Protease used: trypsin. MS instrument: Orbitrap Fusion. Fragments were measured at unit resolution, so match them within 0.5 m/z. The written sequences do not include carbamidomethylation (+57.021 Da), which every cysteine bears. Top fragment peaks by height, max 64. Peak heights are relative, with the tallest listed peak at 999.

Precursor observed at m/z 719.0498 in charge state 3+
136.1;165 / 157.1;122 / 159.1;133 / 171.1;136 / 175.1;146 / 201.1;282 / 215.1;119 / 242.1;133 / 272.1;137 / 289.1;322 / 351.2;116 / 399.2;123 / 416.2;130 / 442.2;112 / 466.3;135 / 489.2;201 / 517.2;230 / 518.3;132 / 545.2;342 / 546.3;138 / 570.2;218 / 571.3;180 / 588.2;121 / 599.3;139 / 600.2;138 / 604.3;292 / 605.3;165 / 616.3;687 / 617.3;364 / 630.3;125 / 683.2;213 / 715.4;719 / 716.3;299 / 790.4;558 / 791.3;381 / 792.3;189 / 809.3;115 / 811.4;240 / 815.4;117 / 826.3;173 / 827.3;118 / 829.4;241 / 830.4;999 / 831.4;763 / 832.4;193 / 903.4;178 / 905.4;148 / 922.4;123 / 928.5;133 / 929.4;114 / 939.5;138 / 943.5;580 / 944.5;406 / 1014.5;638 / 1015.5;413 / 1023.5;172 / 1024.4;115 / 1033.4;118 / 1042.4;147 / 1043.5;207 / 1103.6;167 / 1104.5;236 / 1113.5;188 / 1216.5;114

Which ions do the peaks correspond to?
y1 +R 175.1
y3 +QI 416.2
y4 +E 545.2
y5 +A 616.3
y6 +V 715.4
y7 +D 830.4
y8 +I 943.5
y9 +A 1014.5
y10 +V 1113.5
b2 +LG 171.1
b3 +A 242.1
b7 630.3
b9 +AQ 829.4
b10 +V 928.5
b11 +N 1042.4
y1-H2O 157.1
y3-NH3 399.2
y5-NH3 599.3
b8-H2O 683.2
b9-H2O 811.4
y4 M+1 546.3
y5 M+1 617.3
y6 M+1 716.3
y8 M+1 944.5
y9 M+1 1015.5

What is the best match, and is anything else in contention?
LGASTAEAQVNVAIDVAEQIR (near certain, 99%)